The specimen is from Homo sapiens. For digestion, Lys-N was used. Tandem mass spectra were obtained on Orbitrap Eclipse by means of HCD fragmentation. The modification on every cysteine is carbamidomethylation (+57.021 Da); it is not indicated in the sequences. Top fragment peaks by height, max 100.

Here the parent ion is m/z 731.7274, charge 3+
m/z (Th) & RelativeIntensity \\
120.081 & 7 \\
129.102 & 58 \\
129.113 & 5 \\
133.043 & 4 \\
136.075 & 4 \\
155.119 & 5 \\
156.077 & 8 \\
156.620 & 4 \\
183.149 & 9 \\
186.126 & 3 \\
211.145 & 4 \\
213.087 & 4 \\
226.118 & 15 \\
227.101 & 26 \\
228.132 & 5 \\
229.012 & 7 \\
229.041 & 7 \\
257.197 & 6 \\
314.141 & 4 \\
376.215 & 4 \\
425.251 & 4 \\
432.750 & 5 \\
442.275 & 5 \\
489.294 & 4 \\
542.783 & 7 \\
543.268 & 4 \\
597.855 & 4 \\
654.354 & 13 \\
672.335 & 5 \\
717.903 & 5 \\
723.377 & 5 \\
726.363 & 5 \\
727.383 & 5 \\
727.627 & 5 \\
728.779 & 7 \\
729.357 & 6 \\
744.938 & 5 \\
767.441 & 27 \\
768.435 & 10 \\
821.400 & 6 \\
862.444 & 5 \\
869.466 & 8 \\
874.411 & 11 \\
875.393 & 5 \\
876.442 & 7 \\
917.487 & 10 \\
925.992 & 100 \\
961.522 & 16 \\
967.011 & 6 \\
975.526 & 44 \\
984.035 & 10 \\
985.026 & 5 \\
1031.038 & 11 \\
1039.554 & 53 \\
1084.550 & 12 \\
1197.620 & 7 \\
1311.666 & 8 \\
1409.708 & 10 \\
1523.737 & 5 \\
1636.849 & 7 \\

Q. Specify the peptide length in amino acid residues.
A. 19 amino acid residues.

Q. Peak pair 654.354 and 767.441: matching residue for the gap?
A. Between the peaks lies a gap of 113.087, matching leucine or isoleucine (L/I), for which the residue mass is 113.084.

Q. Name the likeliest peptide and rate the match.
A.
- KKANPDLPILIRECSDVQP - 99%

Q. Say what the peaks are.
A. 129.102 (b2^2), 129.113 (Imm-R), 133.043 (Imm-C(cam)), 183.149 (int(LP-28)), 211.145 (int(LP)), 213.087 (int(PD)), 226.118 (y2-18), 227.101 (y2-17), 228.132 (int(VQ)), 257.197 (b2), 425.251 (b4-17), 432.750 (b8^2), 442.275 (b4), 489.294 (b9^2), 654.354 (b6), 767.441 (b7), 925.992 (b16^2), 967.011 (b17-17^2), 975.526 (b17^2), 1031.038 (b18-17^2), 1039.554 (b18^2), 1311.666 (y11-18), 1409.708 (y12-17)

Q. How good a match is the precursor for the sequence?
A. Error -0.9 ppm vs. calculated m/z 731.7281.

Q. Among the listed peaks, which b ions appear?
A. b2, b4, b6, b7, b8, b9, b16, b17 and b18.

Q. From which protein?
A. NADH dehydrogenase [ubiquinone] 1 alpha subcomplex subunit 2 (NDUFA2, O43678), residues 45 to 63.

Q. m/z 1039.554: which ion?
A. The signal at m/z 1039.554 corresponds to b18^2, namely the first 18 residues (KKANPDLPILIRECSDVQ), charge 2+.